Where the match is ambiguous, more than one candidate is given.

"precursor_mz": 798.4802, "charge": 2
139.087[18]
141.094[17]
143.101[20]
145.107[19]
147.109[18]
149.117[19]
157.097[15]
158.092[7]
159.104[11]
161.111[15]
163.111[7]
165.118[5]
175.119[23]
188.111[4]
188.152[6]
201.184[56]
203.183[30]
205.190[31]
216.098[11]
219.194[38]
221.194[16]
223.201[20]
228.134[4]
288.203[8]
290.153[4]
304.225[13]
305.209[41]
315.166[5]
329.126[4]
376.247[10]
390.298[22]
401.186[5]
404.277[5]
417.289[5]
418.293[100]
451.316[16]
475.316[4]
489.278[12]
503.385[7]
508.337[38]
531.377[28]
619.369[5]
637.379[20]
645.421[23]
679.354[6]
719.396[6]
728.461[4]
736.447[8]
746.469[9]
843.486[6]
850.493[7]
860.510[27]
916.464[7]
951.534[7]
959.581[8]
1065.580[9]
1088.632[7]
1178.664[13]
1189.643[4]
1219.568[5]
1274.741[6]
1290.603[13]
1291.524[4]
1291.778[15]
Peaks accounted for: y1+ 451.316, y2+ 508.337, y3+ 637.379, y4+ 736.447, y5+ 850.493, y6+ 951.534, y7+ 1065.580, y8+ 1178.664, b1+ 418.293, b2+ 531.377, b3+ 645.421, b4+ 746.469, b5+ 860.510, b6+ 959.581, y3-H2O+ 619.369, b4-H2O+ 728.461, b5-NH3+ 843.486, a1+ 390.298, a2+ 503.385, internal TNV 315.166, cleaved tag 305.209
Best hit: (itraq8)-ILNTNVEGK(itraq8)
Probability correct: 0.99
Other possibilities: nothing close
Mods: an iTRAQ 8-plex tag on the N-terminus and an iTRAQ 8-plex tag on K9
Calculated monoisotopic mass: 1594.9504 Da
Backbone bonds with an ion: 8 of 8
From protein: 40S ribosomal protein S18 (PHATRDRAFT_30486, B7GB86)
Residues: 17-25
Species: Phaeodactylum tricornutum

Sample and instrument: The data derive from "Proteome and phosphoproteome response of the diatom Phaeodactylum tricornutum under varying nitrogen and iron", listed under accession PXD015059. The sample was sourced from Phaeodactylum tricornutum. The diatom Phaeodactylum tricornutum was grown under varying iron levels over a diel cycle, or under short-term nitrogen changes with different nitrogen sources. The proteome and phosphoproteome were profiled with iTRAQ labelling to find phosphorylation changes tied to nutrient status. Proteins were subjected to digestion with trypsin. Instrument: LTQ Orbitrap Velos.